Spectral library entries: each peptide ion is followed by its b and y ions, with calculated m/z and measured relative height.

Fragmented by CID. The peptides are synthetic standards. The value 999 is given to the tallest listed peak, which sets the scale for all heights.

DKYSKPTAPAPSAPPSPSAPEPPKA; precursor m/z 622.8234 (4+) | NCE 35
productMz = 206.631 RelativeIntensity = 20 label = y4^2
productMz = 218.150 RelativeIntensity = 20 label = y2
productMz = 240.462 RelativeIntensity = 20 label = b6^3
productMz = 244.129 RelativeIntensity = 30 label = b2
productMz = 315.203 RelativeIntensity = 20 label = y3
productMz = 319.679 RelativeIntensity = 90 label = y6^2
productMz = 330.175 RelativeIntensity = 10 label = b9^3
productMz = 355.198 RelativeIntensity = 30 label = y7^2
productMz = 386.205 RelativeIntensity = 20 label = b11^3
productMz = 398.714 RelativeIntensity = 50 label = y8^2
productMz = 407.193 RelativeIntensity = 20 label = b3
productMz = 412.255 RelativeIntensity = 210 label = y4
productMz = 438.894 RelativeIntensity = 30 label = b13^3
productMz = 446.232 RelativeIntensity = 30 label = b8^2
productMz = 447.240 RelativeIntensity = 250 label = y9^2
productMz = 471.245 RelativeIntensity = 110 label = b14^3
productMz = 490.756 RelativeIntensity = 20 label = y10^2
productMz = 494.225 RelativeIntensity = 50 label = b4
productMz = 503.596 RelativeIntensity = 40 label = b15^3
productMz = 530.277 RelativeIntensity = 140 label = b10^2
productMz = 532.607 RelativeIntensity = 140 label = b16^3
productMz = 539.282 RelativeIntensity = 110 label = y11^2
productMz = 541.298 RelativeIntensity = 70 label = y5
productMz = 564.958 RelativeIntensity = 140 label = b17^3
productMz = 578.803 RelativeIntensity = 420 label = b11^2
productMz = 587.809 RelativeIntensity = 460 label = y12^2
productMz = 593.969 RelativeIntensity = 310 label = b18^3
productMz = 638.351 RelativeIntensity = 260 label = y6
productMz = 649.999 RelativeIntensity = 70 label = b20^3
productMz = 657.838 RelativeIntensity = 999 label = b13^2
productMz = 665.690 RelativeIntensity = 30 label = y21^3
productMz = 693.013 RelativeIntensity = 50 label = b21^3
productMz = 694.700 RelativeIntensity = 30 label = y22^3
productMz = 706.364 RelativeIntensity = 170 label = b14^2
productMz = 709.388 RelativeIntensity = 50 label = y7
productMz = 715.370 RelativeIntensity = 60 label = y15^2
productMz = 719.372 RelativeIntensity = 40 label = b6
productMz = 725.364 RelativeIntensity = 80 label = b22^3
productMz = 749.055 RelativeIntensity = 90 label = y23^3
productMz = 750.888 RelativeIntensity = 40 label = y16^2
productMz = 754.891 RelativeIntensity = 100 label = b15^2
productMz = 757.715 RelativeIntensity = 40 label = b23^3
productMz = 791.753 RelativeIntensity = 60 label = y24^3
productMz = 796.420 RelativeIntensity = 100 label = y8
productMz = 798.407 RelativeIntensity = 440 label = b16^2
productMz = 799.415 RelativeIntensity = 160 label = y17^2
productMz = 800.413 RelativeIntensity = 50 label = b24^3
productMz = 820.420 RelativeIntensity = 40 label = b7
productMz = 834.933 RelativeIntensity = 60 label = y18^2
productMz = 846.933 RelativeIntensity = 130 label = b17^2
productMz = 885.457 RelativeIntensity = 20 label = y19^2
productMz = 890.449 RelativeIntensity = 100 label = b18^2
productMz = 891.457 RelativeIntensity = 80 label = b8
productMz = 893.473 RelativeIntensity = 120 label = y9
productMz = 925.968 RelativeIntensity = 140 label = b19^2
productMz = 980.505 RelativeIntensity = 20 label = y10
productMz = 988.510 RelativeIntensity = 10 label = b9
productMz = 1039.016 RelativeIntensity = 20 label = b21^2
productMz = 1041.547 RelativeIntensity = 10 label = y22^2
productMz = 1059.547 RelativeIntensity = 80 label = b10
productMz = 1077.557 RelativeIntensity = 70 label = y11
productMz = 1156.600 RelativeIntensity = 10 label = b11

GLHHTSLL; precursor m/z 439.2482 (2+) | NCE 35
productMz = 132.102 RelativeIntensity = 40 label = y1
productMz = 171.113 RelativeIntensity = 10 label = b2
productMz = 245.186 RelativeIntensity = 130 label = y2
productMz = 308.172 RelativeIntensity = 90 label = b3
productMz = 317.159 RelativeIntensity = 90 label = b6^2
productMz = 332.218 RelativeIntensity = 20 label = y3
productMz = 354.195 RelativeIntensity = 110 label = y6^2
productMz = 373.701 RelativeIntensity = 999 label = b7^2
productMz = 410.737 RelativeIntensity = 50 label = y7^2
productMz = 445.231 RelativeIntensity = 20 label = b4
productMz = 546.278 RelativeIntensity = 70 label = b5
productMz = 570.325 RelativeIntensity = 60 label = y5
productMz = 633.310 RelativeIntensity = 230 label = b6
productMz = 707.383 RelativeIntensity = 60 label = y6
productMz = 746.394 RelativeIntensity = 240 label = b7

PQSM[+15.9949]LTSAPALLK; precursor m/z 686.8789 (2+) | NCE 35
productMz = 226.119 RelativeIntensity = 243 label = b2
productMz = 260.197 RelativeIntensity = 108 label = y2
productMz = 313.151 RelativeIntensity = 108 label = b3
productMz = 373.281 RelativeIntensity = 54 label = y3
productMz = 444.318 RelativeIntensity = 27 label = y4
productMz = 457.289 RelativeIntensity = 27 label = y9^2
productMz = 460.186 RelativeIntensity = 108 label = b4
productMz = 530.807 RelativeIntensity = 13 label = y10^2
productMz = 541.371 RelativeIntensity = 500 label = y5
productMz = 573.270 RelativeIntensity = 257 label = b5
productMz = 574.323 RelativeIntensity = 108 label = y11^2
productMz = 612.408 RelativeIntensity = 243 label = y6
productMz = 638.352 RelativeIntensity = 149 label = y12^2
productMz = 674.318 RelativeIntensity = 95 label = b6
productMz = 699.440 RelativeIntensity = 364 label = y7
productMz = 761.350 RelativeIntensity = 40 label = b7
productMz = 800.488 RelativeIntensity = 621 label = y8
productMz = 832.387 RelativeIntensity = 162 label = b8
productMz = 913.572 RelativeIntensity = 310 label = y9
productMz = 1000.477 RelativeIntensity = 108 label = b10
productMz = 1060.607 RelativeIntensity = 135 label = y10
productMz = 1113.561 RelativeIntensity = 135 label = b11
productMz = 1147.639 RelativeIntensity = 999 label = y11
productMz = 1226.645 RelativeIntensity = 108 label = b12
productMz = 1275.698 RelativeIntensity = 13 label = y12

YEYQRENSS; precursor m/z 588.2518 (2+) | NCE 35
productMz = 193.082 RelativeIntensity = 50 label = y2
productMz = 293.113 RelativeIntensity = 659 label = b2
productMz = 307.125 RelativeIntensity = 40 label = y3
productMz = 435.193 RelativeIntensity = 20 label = b6^2
productMz = 436.167 RelativeIntensity = 60 label = y4
productMz = 442.199 RelativeIntensity = 210 label = y7^2
productMz = 456.177 RelativeIntensity = 90 label = b3
productMz = 492.215 RelativeIntensity = 210 label = b7^2
productMz = 506.720 RelativeIntensity = 80 label = y8^2
productMz = 535.731 RelativeIntensity = 649 label = b8^2
productMz = 720.327 RelativeIntensity = 170 label = y6
productMz = 740.336 RelativeIntensity = 100 label = b5
productMz = 869.379 RelativeIntensity = 140 label = b6
productMz = 883.390 RelativeIntensity = 999 label = y7
productMz = 983.422 RelativeIntensity = 240 label = b7
productMz = 1012.433 RelativeIntensity = 30 label = y8
productMz = 1070.454 RelativeIntensity = 10 label = b8

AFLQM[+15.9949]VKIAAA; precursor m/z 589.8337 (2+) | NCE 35
productMz = 219.113 RelativeIntensity = 30 label = b2
productMz = 232.129 RelativeIntensity = 20 label = y3
productMz = 332.197 RelativeIntensity = 30 label = b3
productMz = 345.213 RelativeIntensity = 40 label = y4
productMz = 360.210 RelativeIntensity = 20 label = y7^2
productMz = 417.731 RelativeIntensity = 30 label = b7^2
productMz = 424.239 RelativeIntensity = 40 label = y8^2
productMz = 460.255 RelativeIntensity = 70 label = b4
productMz = 473.308 RelativeIntensity = 110 label = y5
productMz = 474.273 RelativeIntensity = 170 label = b8^2
productMz = 480.781 RelativeIntensity = 170 label = y9^2
productMz = 509.791 RelativeIntensity = 519 label = b9^2
productMz = 545.310 RelativeIntensity = 999 label = b10^2
productMz = 554.315 RelativeIntensity = 90 label = y10^2
productMz = 572.377 RelativeIntensity = 250 label = y6
productMz = 607.291 RelativeIntensity = 60 label = b5
productMz = 706.359 RelativeIntensity = 280 label = b6
productMz = 719.412 RelativeIntensity = 70 label = y7
productMz = 834.454 RelativeIntensity = 100 label = b7
productMz = 847.471 RelativeIntensity = 50 label = y8
productMz = 947.538 RelativeIntensity = 120 label = b8
productMz = 960.555 RelativeIntensity = 20 label = y9
productMz = 1018.575 RelativeIntensity = 260 label = b9

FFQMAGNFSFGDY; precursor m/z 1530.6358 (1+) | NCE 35
productMz = 501.198 RelativeIntensity = 40 label = y4
productMz = 554.243 RelativeIntensity = 80 label = b4
productMz = 588.230 RelativeIntensity = 10 label = y5
productMz = 625.280 RelativeIntensity = 60 label = b5
productMz = 735.298 RelativeIntensity = 10 label = y6
productMz = 796.345 RelativeIntensity = 230 label = b7
productMz = 849.341 RelativeIntensity = 80 label = y7
productMz = 906.363 RelativeIntensity = 350 label = y8
productMz = 943.413 RelativeIntensity = 769 label = b8
productMz = 977.400 RelativeIntensity = 200 label = y9
productMz = 1030.445 RelativeIntensity = 170 label = b9
productMz = 1108.440 RelativeIntensity = 360 label = y10
productMz = 1177.514 RelativeIntensity = 659 label = b10
productMz = 1234.535 RelativeIntensity = 290 label = b11
productMz = 1236.499 RelativeIntensity = 390 label = y11
productMz = 1349.562 RelativeIntensity = 999 label = b12
productMz = 1383.567 RelativeIntensity = 170 label = y12

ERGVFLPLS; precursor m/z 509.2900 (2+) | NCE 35
productMz = 316.187 RelativeIntensity = 739 label = y3
productMz = 400.227 RelativeIntensity = 490 label = b7^2
productMz = 429.271 RelativeIntensity = 90 label = y4
productMz = 442.241 RelativeIntensity = 40 label = b4
productMz = 456.769 RelativeIntensity = 819 label = b8^2
productMz = 576.339 RelativeIntensity = 40 label = y5
productMz = 589.309 RelativeIntensity = 80 label = b5
productMz = 702.393 RelativeIntensity = 999 label = b6
productMz = 912.530 RelativeIntensity = 60 label = b8

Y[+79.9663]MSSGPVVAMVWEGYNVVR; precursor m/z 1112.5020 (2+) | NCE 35
productMz = 373.256 RelativeIntensity = 50 label = y3
productMz = 375.077 RelativeIntensity = 50 label = b2
productMz = 462.109 RelativeIntensity = 30 label = b3
productMz = 487.299 RelativeIntensity = 130 label = y4
productMz = 561.291 RelativeIntensity = 10 label = y9^2
productMz = 606.163 RelativeIntensity = 20 label = b5
productMz = 650.362 RelativeIntensity = 90 label = y5
productMz = 703.216 RelativeIntensity = 20 label = b6
productMz = 707.383 RelativeIntensity = 440 label = y6
productMz = 711.864 RelativeIntensity = 10 label = y12^2
productMz = 802.284 RelativeIntensity = 130 label = b7
productMz = 836.426 RelativeIntensity = 470 label = y7
productMz = 838.435 RelativeIntensity = 130 label = y15^2
productMz = 901.353 RelativeIntensity = 390 label = b8
productMz = 925.467 RelativeIntensity = 120 label = y17^2
productMz = 972.390 RelativeIntensity = 180 label = b9
productMz = 990.987 RelativeIntensity = 20 label = y18^2
productMz = 1022.505 RelativeIntensity = 999 label = y8
productMz = 1103.430 RelativeIntensity = 100 label = b10
productMz = 1121.574 RelativeIntensity = 230 label = y9
productMz = 1202.499 RelativeIntensity = 250 label = b11
productMz = 1252.614 RelativeIntensity = 440 label = y10
productMz = 1323.651 RelativeIntensity = 649 label = y11
productMz = 1388.578 RelativeIntensity = 50 label = b12
productMz = 1422.720 RelativeIntensity = 210 label = y12
productMz = 1517.620 RelativeIntensity = 50 label = b13
productMz = 1521.788 RelativeIntensity = 20 label = y13
productMz = 1574.642 RelativeIntensity = 40 label = b14
productMz = 1618.841 RelativeIntensity = 90 label = y14
productMz = 1675.862 RelativeIntensity = 20 label = y15
productMz = 1737.705 RelativeIntensity = 50 label = b15